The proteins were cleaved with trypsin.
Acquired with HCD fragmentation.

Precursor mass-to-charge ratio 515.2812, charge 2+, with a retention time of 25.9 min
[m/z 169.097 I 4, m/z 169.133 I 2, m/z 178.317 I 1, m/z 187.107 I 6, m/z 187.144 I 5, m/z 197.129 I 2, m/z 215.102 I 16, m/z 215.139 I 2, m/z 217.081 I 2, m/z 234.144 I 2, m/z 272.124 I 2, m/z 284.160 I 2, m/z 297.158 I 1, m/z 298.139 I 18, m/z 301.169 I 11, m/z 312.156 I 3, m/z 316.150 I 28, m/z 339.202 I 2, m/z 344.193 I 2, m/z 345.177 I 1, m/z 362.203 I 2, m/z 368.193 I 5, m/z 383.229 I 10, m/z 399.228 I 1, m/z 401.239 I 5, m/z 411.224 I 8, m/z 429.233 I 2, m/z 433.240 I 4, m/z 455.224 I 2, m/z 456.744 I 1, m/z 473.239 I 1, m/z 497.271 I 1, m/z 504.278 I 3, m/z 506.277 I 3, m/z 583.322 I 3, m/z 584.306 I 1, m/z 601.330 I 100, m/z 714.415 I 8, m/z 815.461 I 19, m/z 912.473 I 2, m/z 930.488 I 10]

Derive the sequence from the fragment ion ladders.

The precursor appears at m/z 515.2812 with charge 2+; its neutral mass is 1028.548 Da.

y ions: C-terminus first, starting mass water plus a proton (19.018):
y2 234.144: +215.126 = a gap that could be K + S
y3 362.203: +128.059 = Q
y4 433.240: +71.037 = A
y5 504.278: +71.038 = A
y6 601.330: +97.052 = P
y7 714.415: +113.085 = L/I
y8 815.461: +101.046 = T
y9 930.488: +115.027 = D
From the last y ion up to MH+: 99.07 = V

b ladder from the N-terminus, baseline proton = 1.007:
b2 215.102: +214.095 = a gap that could be D + V
b3 316.150: +101.048 = T
b4 429.233: +113.083 = L/I

The steps fix VDTLPAAQ[gap 215.126], where a mass stands for residues that they leave open. I and L are not distinguished.

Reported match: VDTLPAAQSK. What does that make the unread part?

The gap of 215.126 is SK, calculated 215.127.
Its calculated mass is 1028.550 Da, and the precursor gives 1028.548.

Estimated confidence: firm, 99%
Assignments:
169.10	int(PA)
187.11	a2
187.14	int(TL-CO)
197.13	int(TL-H2O)
215.10	b2
215.14	int(TL)
217.08	int(DT)
234.14	y2
298.14	b3-H2O
301.17	y6(2+)
316.15	b3
344.19	y3-H2O
345.18	y3-NH3
362.20	y3
368.19	int(PAAQ)
383.23	int(TLPA)
399.23	y8-H2O(2+)
401.24	a4
411.22	b4-H2O
429.23	b4
433.24	y4
455.22	int(PAAQS)
456.74	y9-H2O(2+)
504.28	y5
506.28	p-H2O(2+)
583.32	y6-H2O
584.31	y6-NH3
601.33	y6
714.42	y7
815.46	y8
912.47	y9-H2O
930.49	y9